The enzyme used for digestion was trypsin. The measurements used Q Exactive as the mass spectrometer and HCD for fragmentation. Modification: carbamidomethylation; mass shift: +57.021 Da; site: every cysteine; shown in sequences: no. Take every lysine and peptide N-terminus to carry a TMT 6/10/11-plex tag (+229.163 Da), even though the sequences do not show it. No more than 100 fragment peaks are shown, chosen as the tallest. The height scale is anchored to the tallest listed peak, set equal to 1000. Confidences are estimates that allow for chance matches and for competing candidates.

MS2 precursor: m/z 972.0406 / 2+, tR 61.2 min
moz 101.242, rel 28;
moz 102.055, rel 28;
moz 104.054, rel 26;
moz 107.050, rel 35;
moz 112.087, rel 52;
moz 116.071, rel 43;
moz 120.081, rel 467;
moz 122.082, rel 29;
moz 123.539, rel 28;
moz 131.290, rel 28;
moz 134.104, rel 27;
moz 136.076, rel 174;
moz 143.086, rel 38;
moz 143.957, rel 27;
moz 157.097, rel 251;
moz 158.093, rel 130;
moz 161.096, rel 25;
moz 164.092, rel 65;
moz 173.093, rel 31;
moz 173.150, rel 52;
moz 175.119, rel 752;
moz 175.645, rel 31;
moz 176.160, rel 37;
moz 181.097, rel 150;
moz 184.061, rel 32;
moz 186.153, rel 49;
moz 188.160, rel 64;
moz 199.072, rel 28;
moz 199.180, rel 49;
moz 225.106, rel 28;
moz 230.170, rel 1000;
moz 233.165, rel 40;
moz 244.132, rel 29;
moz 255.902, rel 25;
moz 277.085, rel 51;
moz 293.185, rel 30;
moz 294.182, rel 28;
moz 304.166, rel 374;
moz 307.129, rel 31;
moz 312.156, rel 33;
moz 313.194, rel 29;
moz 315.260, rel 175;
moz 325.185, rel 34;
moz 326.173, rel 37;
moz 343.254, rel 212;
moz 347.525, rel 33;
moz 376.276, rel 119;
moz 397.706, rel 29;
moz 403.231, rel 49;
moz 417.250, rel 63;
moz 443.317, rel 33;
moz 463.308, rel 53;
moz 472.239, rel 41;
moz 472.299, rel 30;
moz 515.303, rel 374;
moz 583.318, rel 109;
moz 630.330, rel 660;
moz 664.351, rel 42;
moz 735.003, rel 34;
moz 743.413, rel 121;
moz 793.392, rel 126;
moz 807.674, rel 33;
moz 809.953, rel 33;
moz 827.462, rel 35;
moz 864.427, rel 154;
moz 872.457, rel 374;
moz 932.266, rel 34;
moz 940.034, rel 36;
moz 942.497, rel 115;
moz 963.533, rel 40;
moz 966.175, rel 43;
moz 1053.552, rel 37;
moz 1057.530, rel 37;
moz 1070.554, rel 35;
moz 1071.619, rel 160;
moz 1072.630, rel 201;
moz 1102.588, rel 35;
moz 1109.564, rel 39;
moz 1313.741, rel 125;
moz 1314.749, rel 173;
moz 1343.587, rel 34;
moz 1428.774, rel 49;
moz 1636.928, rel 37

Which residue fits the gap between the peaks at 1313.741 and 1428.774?
Delta = 115.033; match: aspartate (D) (residue mass 115.027).

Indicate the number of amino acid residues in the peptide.
It has 15 residues.

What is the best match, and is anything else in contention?
1. LGDDLEPTLMLLLDR | very high, 99%

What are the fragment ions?
175.119 y1 | 403.231 y3 | 1071.619 y9 | 1313.741 y11 | 1428.774 y12 | 343.254 b1 | 515.303 b3 | 630.330 b4 | 743.413 b5 | 872.457 b6 | 1070.554 b8 | 158.093 y1-NH3 | 315.260 a1 | 963.533 parent-NH3(2+) | 102.055 E immonium | 104.054 M immonium | 112.087 R-NH3 immonium | 230.170 intact tag | 1072.630 y9 M+1 | 1314.749 y11 M+1

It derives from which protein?
Cullin-associated NEDD8-dissociated protein 2 (Cand2, Q6ZQ73), residues 605 to 619.

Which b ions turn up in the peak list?
b1, b3, b4, b5, b6 and b8.

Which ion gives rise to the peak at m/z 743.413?
You are looking at b5 at m/z 743.413, which corresponds to the first 5 residues (LGDDL), charge 1+.